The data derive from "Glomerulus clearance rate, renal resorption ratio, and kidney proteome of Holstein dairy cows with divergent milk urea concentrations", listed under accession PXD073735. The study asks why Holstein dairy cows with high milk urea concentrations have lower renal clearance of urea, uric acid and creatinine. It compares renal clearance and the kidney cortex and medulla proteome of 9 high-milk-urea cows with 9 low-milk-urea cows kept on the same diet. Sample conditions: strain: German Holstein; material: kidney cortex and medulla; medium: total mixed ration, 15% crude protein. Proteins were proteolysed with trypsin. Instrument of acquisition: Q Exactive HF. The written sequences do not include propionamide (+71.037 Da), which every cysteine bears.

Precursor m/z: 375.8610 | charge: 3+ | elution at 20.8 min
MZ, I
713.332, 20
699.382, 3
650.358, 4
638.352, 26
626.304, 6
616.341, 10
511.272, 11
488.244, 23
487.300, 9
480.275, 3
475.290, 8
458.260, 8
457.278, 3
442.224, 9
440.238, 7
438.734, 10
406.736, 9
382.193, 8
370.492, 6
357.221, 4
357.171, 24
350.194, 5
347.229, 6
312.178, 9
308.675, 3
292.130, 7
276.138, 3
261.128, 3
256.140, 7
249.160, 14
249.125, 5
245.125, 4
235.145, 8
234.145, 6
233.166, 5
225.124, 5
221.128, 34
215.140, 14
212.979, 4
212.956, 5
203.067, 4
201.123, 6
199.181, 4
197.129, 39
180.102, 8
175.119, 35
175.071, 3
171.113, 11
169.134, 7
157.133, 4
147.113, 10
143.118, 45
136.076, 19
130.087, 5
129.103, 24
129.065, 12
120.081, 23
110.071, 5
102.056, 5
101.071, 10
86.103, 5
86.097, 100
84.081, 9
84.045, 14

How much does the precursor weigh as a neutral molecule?
From (m/z − 1.00728) × 3 we get 1124.561 Da.

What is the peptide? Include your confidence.
1. EIGISDAQHR - 99%

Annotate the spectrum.
84.05 immonium E-18
86.10 immonium L/I
101.07 immonium Q
102.06 a1
110.07 immonium H
175.12 y1
215.14 a2
225.12 b2-18
256.14 y4^2+
312.18 y2
357.17 y6^2+
440.24 y3
442.22 y8^2+
511.27 y4
626.30 y5
713.33 y6

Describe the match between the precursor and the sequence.
Calc. m/z 375.8598, error +3.3 ppm.

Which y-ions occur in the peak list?
y1, y2, y3, y4, y5, y6 and y8.

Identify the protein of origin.
Ankyrin repeat and SAM domain-containing protein 1A (ANKS1A, A0A3Q1MSQ6), residues 765 to 774.